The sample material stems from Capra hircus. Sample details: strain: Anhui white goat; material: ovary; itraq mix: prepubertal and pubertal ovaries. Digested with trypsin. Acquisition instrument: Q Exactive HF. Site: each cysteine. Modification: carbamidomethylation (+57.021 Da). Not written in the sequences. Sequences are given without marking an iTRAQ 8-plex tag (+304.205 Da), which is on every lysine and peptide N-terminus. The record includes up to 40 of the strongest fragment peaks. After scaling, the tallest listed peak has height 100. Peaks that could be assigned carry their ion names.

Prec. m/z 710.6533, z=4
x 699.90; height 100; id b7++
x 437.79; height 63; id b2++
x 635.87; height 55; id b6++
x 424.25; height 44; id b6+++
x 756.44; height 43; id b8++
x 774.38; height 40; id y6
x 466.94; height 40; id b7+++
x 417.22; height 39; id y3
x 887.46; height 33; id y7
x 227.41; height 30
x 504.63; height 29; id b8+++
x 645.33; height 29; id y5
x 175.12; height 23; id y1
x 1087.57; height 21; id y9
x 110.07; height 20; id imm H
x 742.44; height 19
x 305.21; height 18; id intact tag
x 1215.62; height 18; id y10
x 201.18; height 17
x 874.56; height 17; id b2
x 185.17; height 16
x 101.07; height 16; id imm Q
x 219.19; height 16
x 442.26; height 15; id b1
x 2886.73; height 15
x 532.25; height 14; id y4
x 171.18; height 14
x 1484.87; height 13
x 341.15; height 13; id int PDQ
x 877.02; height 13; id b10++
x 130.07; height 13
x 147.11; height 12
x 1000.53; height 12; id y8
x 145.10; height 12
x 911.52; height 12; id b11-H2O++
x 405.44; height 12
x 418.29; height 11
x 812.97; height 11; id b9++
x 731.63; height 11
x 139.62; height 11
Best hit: HKPSPDQIIQSLLELDQNR (almost certain, 99%)
Modifications: only the fixed ones
Molecular formula: C110[13C]14H207N35[15N]2O38
Calculated monoisotopic mass: 2838.5813 Da
Mass error: +1.0 ppm
Intensity explained: 77%
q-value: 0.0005
Termini: one end was not made by the enzyme
Order not shown by the fragments: P3-D6, Q17-N18